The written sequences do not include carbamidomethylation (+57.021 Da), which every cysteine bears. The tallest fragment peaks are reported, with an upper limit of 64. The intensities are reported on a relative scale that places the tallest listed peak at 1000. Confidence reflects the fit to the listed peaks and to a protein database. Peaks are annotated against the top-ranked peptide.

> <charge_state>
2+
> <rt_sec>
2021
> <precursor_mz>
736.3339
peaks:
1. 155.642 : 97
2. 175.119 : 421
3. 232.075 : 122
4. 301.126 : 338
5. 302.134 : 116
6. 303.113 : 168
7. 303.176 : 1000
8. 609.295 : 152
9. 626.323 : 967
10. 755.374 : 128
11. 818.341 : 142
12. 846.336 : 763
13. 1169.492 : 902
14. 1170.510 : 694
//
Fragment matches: 175.119 y1 +R; 303.176 y2 +Q; 626.323 y5 +PPE; 755.374 y6 +E; 232.075 b2 +CA; 303.113 b3 +A; 846.336 b7; 1169.492 b10 +PPE; 609.295 y5-17; 818.341 a7
Peptide: CAAEREEPPEQR (prob. 0.99)
Molecular formula: C58H94N20O23S
Monoisotopic mass: 1470.6521 Da
Mass error: +0.8 ppm
Explained intensity: 79%
Bonds covered: 6 of 11
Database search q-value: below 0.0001
Protein's organism: Homo sapiens
Order not fixed by the main ion series: C1-A2, E4-E6, P8-E10

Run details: The sample is from Homo sapiens. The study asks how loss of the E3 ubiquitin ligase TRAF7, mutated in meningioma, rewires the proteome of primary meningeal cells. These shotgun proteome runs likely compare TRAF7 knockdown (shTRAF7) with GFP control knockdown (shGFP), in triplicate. Recorded for this sample: material: primary meningeal cells; extract: tryptic digest, total proteome. Enzymatic digestion was performed using trypsin. The instrument was Q Exactive HF.